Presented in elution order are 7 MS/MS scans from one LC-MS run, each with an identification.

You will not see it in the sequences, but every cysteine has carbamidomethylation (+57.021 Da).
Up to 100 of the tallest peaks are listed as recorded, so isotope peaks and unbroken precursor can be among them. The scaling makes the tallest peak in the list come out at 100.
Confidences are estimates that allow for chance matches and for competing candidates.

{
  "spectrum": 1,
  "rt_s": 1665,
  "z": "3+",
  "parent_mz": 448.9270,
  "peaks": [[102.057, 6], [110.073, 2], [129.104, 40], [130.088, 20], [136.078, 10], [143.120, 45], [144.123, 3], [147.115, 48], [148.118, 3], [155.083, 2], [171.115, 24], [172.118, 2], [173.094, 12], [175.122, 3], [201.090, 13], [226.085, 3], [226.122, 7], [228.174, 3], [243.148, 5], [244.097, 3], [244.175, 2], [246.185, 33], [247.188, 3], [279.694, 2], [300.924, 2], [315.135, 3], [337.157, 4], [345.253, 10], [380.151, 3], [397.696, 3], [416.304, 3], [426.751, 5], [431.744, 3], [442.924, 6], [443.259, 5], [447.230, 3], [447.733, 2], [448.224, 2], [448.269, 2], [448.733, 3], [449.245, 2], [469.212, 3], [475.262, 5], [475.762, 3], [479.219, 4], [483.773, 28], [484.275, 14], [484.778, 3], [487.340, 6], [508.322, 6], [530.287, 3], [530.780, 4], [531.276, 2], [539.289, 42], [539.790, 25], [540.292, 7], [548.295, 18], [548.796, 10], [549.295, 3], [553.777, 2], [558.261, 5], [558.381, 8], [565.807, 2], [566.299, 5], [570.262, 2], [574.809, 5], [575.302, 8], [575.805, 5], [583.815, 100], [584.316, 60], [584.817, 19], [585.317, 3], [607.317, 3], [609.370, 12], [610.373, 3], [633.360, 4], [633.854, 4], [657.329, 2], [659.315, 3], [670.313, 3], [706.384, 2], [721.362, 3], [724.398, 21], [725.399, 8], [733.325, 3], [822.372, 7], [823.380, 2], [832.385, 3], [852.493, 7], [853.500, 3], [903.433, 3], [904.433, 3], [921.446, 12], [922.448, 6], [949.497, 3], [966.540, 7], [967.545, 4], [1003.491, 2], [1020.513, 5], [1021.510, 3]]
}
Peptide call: EEAKETVAALKR
Estimated probability: 0.90
Precursor mass error: +13.6 ppm
Precursor neutral mass: 1343.759 Da
Ions assigned: 558.381: y5+; 102.057: a1+; 442.924: precursor-H2O+++; 508.322: y9++; 487.340: y4+; 443.259: precursor-H2O+++ isotope; 175.122: y1+; 416.304: y3+; 670.313: b6-H2O+; 244.175: y4++; 279.694: y5++

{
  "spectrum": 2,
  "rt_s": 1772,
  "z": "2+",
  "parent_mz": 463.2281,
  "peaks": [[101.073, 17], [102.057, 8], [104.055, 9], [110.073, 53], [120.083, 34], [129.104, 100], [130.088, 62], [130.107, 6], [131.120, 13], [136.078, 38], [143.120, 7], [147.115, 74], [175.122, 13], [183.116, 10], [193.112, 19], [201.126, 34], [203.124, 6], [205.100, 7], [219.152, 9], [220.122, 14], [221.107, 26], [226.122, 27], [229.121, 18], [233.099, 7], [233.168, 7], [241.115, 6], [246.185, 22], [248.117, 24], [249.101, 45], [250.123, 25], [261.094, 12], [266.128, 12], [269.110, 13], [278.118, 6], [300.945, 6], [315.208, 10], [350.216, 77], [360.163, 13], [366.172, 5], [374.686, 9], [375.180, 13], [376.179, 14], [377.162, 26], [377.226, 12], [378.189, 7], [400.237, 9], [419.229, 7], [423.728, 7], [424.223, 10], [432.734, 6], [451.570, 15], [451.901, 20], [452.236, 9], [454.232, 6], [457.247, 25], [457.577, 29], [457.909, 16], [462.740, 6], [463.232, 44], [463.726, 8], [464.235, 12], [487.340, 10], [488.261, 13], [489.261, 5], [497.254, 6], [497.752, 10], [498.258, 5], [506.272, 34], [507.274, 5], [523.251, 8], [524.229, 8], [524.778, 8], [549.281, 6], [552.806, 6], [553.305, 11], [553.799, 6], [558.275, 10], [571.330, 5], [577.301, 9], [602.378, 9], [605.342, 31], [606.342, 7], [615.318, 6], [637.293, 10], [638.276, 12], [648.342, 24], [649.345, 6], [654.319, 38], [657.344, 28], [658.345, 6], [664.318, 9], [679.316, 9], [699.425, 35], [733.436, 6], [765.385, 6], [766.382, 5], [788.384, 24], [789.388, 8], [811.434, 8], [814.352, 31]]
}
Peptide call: HMVYGYR
Estimated probability: 0.90
Precursor mass error: +15.2 ppm
Precursor neutral mass: 924.442 Da
Ions assigned: 110.073: imm. H; 136.078: imm. Y; 657.344: y5+; 788.384: y6+; 269.110: b2+; 175.122: y1+; 266.128: b4++; 558.275: y4+; 104.055: imm. M; 789.388: y6+ isotope; 241.115: a2+; 658.345: y5+ isotope

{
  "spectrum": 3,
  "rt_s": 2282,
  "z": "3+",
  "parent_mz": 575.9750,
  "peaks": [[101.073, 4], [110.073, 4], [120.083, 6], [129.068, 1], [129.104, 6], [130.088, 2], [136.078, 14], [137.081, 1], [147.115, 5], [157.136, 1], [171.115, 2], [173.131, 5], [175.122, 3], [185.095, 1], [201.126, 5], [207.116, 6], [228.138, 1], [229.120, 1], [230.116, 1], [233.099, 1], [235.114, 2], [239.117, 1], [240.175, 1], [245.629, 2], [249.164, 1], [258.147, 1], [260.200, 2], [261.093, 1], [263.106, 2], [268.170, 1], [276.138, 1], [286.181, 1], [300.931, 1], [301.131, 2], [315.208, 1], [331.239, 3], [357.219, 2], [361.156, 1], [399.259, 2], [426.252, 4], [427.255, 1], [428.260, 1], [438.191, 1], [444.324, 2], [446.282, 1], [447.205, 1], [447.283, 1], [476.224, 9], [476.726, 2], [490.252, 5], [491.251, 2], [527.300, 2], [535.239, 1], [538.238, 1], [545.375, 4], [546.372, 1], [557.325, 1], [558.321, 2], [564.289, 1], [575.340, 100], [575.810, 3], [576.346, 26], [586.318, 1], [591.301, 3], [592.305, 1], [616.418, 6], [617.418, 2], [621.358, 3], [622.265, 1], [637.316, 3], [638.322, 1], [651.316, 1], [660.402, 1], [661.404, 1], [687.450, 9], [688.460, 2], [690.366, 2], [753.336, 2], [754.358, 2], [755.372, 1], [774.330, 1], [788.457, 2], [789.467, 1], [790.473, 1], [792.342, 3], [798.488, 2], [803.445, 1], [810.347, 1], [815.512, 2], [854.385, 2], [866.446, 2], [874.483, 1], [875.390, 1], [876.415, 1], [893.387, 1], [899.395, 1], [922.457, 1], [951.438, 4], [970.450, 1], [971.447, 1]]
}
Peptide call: AYYHSSTTQAATIALK
Estimated probability: 0.99
Precursor mass error: +17.3 ppm
Protein match: Ribonuclease Z (rnz, A0A1D2LRT5)
Organism: Brochothrix thermosphacta
Precursor neutral mass: 1724.903 Da
Ions assigned: 136.078: imm. Y; 687.450: y7+; 616.418: y6+; 129.104: y1-H2O+; 207.116: a2+; 147.115: y1+; 545.375: y5+; 110.073: imm. H; 101.073: imm. Q; 331.239: y3+; 792.342: b7-H2O+; 130.088: y1-NH3+; 260.200: y2+; 815.512: y8+; 235.114: b2+; 399.259: y8-H2O++; 798.488: y8-NH3+; 357.219: internal AATI; 617.418: y6+ isotope; 444.324: y4+; 893.387: b8-H2O+; 447.205: b8-H2O++; 286.181: internal ATI; 137.081: imm. Y isotope; 622.265: b5+; 810.347: b7+; 535.239: b4+; 268.170: internal ATI-H2O
Another precursor seems to contribute: THNQGVFDAYTPAM[Oxidation]R (3+, m/z 575.28): 175.122: y1+; 239.117: b2+; 490.252: y4+; 591.301: y5+; 637.316: b6+; 970.450: b9+

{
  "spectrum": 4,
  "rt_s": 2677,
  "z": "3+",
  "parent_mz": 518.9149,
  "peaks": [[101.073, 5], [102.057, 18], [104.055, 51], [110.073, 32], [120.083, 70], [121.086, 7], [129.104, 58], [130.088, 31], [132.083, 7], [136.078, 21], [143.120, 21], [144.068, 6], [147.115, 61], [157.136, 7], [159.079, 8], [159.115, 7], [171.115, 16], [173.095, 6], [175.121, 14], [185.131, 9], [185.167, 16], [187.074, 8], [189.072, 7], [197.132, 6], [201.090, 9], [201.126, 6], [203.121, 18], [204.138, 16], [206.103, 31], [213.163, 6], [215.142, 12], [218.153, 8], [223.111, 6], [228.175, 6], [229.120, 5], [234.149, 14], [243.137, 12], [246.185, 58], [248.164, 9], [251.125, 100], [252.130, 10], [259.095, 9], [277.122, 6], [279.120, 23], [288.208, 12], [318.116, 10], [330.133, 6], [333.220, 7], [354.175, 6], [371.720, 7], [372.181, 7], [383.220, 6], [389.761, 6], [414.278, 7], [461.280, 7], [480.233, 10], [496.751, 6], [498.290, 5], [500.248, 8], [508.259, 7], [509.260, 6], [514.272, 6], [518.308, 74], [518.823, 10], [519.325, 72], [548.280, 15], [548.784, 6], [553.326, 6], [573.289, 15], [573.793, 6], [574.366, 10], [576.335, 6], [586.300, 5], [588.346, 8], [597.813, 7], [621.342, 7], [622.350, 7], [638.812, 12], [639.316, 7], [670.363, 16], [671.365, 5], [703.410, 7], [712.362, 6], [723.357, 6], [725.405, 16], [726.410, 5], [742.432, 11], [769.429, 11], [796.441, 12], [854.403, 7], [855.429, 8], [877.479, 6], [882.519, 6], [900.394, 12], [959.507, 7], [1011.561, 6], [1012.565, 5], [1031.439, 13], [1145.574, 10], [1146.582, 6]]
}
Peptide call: MFMGEYAHNIDVK
Estimated probability: 0.99
Precursor mass error: +14.3 ppm
Protein match: Transcriptional regulator MraZ (mraZ, A0A1D2K4J8)
Organism: Brochothrix thermosphacta
Precursor neutral mass: 1553.723 Da
Ions assigned: 251.125: a2+; 120.083: imm. F; 147.115: y1+; 129.104: y1-H2O+; 246.185: y2+; 104.055: imm. M; 110.073: imm. H; 130.088: y1-NH3+; 279.120: b2+; 136.078: imm. Y; 102.057: imm. E; 725.405: y6+; 573.289: y10++; 638.812: y11++; 796.441: y7+; 1145.574: y10+; 318.116: internal MGE; 252.130: a2+ isotope; 187.074: internal GE; 159.079: internal GE-CO; 588.346: y5+; 189.072: internal MG; 959.507: y8+; 639.316: y11++ isotope; 121.086: imm. F isotope; 201.126: internal ID-CO; 573.793: y10++ isotope; 1146.582: y10+ isotope; 228.175: y2-H2O+; 726.410: y6+ isotope; 229.120: internal ID

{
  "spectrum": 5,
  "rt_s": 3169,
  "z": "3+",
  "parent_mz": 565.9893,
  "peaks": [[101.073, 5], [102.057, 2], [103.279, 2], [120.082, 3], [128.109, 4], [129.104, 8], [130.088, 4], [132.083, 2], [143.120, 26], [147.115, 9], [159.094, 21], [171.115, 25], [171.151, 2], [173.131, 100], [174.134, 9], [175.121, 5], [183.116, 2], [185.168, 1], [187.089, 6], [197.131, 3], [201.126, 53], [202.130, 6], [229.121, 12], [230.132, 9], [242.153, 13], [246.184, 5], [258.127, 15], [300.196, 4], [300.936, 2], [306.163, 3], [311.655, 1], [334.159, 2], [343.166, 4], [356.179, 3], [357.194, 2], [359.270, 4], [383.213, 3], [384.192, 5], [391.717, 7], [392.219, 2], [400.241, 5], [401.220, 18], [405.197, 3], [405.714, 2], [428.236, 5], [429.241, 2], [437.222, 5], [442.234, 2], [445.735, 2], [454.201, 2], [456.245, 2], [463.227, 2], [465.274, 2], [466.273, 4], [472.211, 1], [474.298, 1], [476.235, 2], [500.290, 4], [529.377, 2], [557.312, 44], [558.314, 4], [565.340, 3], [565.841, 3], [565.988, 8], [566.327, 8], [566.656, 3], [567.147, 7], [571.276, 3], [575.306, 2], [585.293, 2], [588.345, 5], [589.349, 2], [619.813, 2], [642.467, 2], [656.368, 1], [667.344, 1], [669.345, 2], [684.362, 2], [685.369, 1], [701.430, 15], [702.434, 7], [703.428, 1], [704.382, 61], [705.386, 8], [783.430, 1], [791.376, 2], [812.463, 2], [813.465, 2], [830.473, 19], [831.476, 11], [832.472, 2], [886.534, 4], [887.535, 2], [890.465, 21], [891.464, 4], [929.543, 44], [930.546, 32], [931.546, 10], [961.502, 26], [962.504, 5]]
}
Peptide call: [Gln->pyro-Glu]-QRDKEAVDELAVLVK
Estimated probability: 0.90
Precursor mass error: +15.2 ppm
Protein match: Ribosome-binding ATPase YchF (engD, A0A1D2KFK5)
Organism: Brochothrix thermosphacta
Precursor neutral mass: 1694.946 Da
Ions assigned: 147.115: y1+; 566.327: precursor+++ isotope; 129.104: y1-H2O+; 565.988: precursor+++; 101.073: imm. Q; 246.184: y2+; 886.534: y8+; 359.270: y3+; 130.088: y1-NH3+; 566.656: precursor+++ 2nd isotope; 356.179: b6++; 619.813: b11++; 405.714: b7++; 669.345: b12++; 463.227: b8++; 887.535: y8+ isotope; 642.467: y6+; 102.057: imm. E; 529.377: y5+; 311.655: b5-H2O++

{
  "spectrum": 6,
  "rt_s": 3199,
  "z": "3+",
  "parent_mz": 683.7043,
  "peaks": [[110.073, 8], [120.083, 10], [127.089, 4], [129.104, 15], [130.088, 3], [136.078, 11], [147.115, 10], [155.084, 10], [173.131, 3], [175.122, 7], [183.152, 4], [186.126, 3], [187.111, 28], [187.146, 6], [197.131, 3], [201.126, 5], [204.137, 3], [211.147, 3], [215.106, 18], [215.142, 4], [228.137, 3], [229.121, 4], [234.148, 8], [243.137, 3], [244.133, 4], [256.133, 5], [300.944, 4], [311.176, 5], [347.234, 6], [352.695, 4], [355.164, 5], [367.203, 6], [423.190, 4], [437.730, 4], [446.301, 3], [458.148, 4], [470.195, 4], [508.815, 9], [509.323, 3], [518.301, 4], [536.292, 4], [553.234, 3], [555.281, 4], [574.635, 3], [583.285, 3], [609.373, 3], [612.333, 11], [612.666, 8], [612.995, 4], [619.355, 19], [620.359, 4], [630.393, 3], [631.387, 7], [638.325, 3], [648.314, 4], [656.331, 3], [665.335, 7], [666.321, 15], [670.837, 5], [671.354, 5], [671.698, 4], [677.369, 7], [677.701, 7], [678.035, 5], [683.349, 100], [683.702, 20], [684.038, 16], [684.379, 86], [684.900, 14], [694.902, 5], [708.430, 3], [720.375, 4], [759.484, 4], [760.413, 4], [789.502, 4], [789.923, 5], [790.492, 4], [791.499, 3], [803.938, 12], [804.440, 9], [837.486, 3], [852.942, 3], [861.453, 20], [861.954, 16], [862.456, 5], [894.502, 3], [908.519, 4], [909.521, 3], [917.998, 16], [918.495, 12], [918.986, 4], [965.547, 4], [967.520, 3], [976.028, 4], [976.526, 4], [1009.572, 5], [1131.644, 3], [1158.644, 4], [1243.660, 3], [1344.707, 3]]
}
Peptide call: DVIDSMEKDSGIKLETLR
Estimated probability: 0.90
Precursor mass error: +22.0 ppm
Protein match: Glycerol kinase (glpK, A0A1D2L4W1)
Organism: Brochothrix thermosphacta
Precursor neutral mass: 2048.091 Da
Ions assigned: 187.111: a2+; 861.453: y15++; 683.702: precursor+++; 215.106: b2+; 684.038: precursor+++ isotope; 917.998: y16++; 861.954: y15++ isotope; 918.495: y16++ isotope; 803.938: y14++; 612.333: y16+++; 508.815: y9++; 804.440: y14++ isotope; 612.666: y16+++ isotope; 631.387: y5+; 175.122: y1+; 862.456: y15++ 2nd isotope; 694.902: y12++; 759.484: y6+; 518.301: y4+; 612.995: y16+++ 2nd isotope; 1131.644: y10+; 574.635: y15+++; 852.942: y15-NH3++; 186.126: y3-H2O++
Another precursor seems to contribute: PGTITPHTSFTAEVYVLSK (3+, m/z 683.36): 147.115: y1+; 155.084: b2+; 234.148: y2+; 256.133: b3+; 347.234: y3+; 446.301: y4+; 609.373: y5+; 837.486: y7+; 908.519: y8+; 1009.572: y9+

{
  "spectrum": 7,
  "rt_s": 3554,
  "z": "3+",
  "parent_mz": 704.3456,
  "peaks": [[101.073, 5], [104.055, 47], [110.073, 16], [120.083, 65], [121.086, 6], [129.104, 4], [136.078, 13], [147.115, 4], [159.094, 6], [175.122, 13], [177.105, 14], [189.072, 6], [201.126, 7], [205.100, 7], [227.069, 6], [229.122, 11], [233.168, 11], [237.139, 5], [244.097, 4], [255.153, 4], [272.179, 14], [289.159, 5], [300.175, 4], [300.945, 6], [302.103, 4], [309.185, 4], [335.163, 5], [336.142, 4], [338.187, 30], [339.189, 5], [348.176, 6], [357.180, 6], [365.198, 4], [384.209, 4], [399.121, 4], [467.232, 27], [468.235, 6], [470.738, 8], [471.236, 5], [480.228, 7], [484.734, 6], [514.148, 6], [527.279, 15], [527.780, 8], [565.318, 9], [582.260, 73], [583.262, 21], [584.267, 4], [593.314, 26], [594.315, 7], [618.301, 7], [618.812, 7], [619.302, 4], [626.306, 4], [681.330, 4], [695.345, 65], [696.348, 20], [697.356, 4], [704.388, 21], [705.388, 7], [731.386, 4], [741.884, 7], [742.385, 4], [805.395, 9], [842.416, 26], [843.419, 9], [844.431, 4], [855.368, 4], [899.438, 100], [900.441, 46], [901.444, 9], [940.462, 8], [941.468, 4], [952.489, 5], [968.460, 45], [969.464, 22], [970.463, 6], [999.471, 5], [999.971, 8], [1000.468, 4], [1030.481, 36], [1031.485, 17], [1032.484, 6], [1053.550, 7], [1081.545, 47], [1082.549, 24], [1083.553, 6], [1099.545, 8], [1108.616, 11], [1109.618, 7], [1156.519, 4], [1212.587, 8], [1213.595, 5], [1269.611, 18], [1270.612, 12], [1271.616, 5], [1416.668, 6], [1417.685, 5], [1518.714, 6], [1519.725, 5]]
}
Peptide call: IDQVHPDYLMGFIDEYR
Estimated probability: 0.99
Precursor mass error: +15.1 ppm
Protein match: GTPase Era (era, A0A2X0PX26)
Organism: Brochothrix thermosphacta
Precursor neutral mass: 2110.015 Da
Ions assigned: 899.438: y7+; 582.260: y4+; 120.083: imm. F; 695.345: y5+; 104.055: imm. M; 1081.545: b9+; 900.441: y7+ isotope; 968.460: b8+; 1030.481: y8+; 338.187: y2+; 467.232: y3+; 842.416: y6+; 593.314: b5+; 1082.549: b9+ isotope; 969.464: b8+ isotope; 583.262: y4+ isotope; 696.348: y5+ isotope; 1269.611: b11+; 1031.485: y8+ isotope; 110.073: imm. H; 177.105: internal GF-CO; 136.078: imm. Y; 175.122: y1+; 1270.612: b11+ isotope; 229.122: b2+; 901.444: y7+ 2nd isotope; 843.419: y6+ isotope; 565.318: a5+; 805.395: b7+; 940.462: a8+; 999.971: y16++ isotope; 1212.587: b10+; 1053.550: a9+; 201.126: a2+; 205.100: internal GF; 594.315: b5+ isotope; 480.228: internal DQVH; 970.463: b8+ 2nd isotope; 348.176: y5++; 1032.484: y8+ 2nd isotope; 484.734: b8++; 1083.553: b9+ 2nd isotope; 357.180: b3+; 189.072: internal MG; 121.086: imm. F isotope; 468.235: y3+ isotope; 1518.714: y12+; 999.471: y16++; 1213.595: b10+ isotope; 101.073: imm. Q; 339.189: y2+ isotope; 1519.725: y12+ isotope; 237.139: internal VH; 1271.616: b11+ 2nd isotope; 365.198: internal QVH; 697.356: y5+ 2nd isotope; 336.142: internal MGF; 1000.468: y16++ 2nd isotope; 244.097: internal DQ; 584.267: y4+ 2nd isotope; 941.468: a8+ isotope; 626.306: b11-H2O++

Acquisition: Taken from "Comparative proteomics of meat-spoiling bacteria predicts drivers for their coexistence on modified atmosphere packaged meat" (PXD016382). Recorded for this sample: material: bacterial cells; medium: meat simulation medium; time: exponential growth phase. Peptides were generated by digestion with trypsin. MS instrument: Q Exactive HF-X | fragmentation: HCD.